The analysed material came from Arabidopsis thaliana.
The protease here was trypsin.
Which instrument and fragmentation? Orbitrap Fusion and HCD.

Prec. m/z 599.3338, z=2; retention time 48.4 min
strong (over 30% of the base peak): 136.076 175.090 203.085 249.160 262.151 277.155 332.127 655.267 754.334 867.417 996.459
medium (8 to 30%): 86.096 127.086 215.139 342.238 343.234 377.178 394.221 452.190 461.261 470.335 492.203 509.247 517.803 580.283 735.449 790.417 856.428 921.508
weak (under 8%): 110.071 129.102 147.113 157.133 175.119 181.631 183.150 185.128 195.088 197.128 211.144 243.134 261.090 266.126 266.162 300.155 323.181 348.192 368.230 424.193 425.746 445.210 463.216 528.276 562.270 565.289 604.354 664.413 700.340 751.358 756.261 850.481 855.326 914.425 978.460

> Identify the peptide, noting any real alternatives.
YLADAGHKPLL (high, 99%)

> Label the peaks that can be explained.
immonium L/I 86.096, immonium H 110.071, immonium Y 136.076, a2 249.160, internal AGH 266.126, b2 277.155, internal LAD 300.155, internal GHK 323.181, y3 342.238, b3 348.192, y7²⁺ 368.230, internal AGHK 394.221, y8²⁺ 425.746, b4-H2O 445.210, y9²⁺ 461.261, b4 463.216, y4 470.335, y10²⁺ 517.803, y6 664.413, y7 735.449, y8 850.481, b8 856.428, y9 921.508

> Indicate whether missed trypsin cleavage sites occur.
There are none.

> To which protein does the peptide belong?
15-cis-phytoene desaturase, chloroplastic/chromoplastic (PDS, Q07356), residues 110 to 120; the same sequence is also encoded elsewhere (other genes: 2).